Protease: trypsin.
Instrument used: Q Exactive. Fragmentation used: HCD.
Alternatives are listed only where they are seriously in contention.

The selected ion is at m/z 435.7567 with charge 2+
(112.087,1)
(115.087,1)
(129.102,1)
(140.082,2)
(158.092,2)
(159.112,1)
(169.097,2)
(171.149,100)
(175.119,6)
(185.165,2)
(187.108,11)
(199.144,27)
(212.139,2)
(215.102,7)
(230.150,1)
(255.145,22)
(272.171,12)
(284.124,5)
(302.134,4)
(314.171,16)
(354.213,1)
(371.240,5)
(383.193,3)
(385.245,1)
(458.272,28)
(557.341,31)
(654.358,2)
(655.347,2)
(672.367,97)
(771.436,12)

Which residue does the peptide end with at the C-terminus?
That is arginine (R).

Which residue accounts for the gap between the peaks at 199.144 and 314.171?
Spacing 115.027 -> aspartate (D), residue mass 115.027.

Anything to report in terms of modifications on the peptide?
No reportable modification.

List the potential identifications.
* VVDVSVPR (99%)

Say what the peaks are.
112.087 -> imm. R-NH3, 158.092 -> y1-NH3, 159.112 -> internal VS-CO, 169.097 -> internal VS-H2O, 171.149 -> a2, 175.119 -> y1, 187.108 -> internal VS, 199.144 -> b2, 215.102 -> internal VD, 255.145 -> y2-NH3, 272.171 -> y2, 284.124 -> internal DVS-H2O, 302.134 -> internal DVS, 314.171 -> b3, 354.213 -> y3-NH3, 371.240 -> y3, 458.272 -> y4, 557.341 -> y5, 654.358 -> y6-H2O, 655.347 -> y6-NH3, 672.367 -> y6, 771.436 -> y7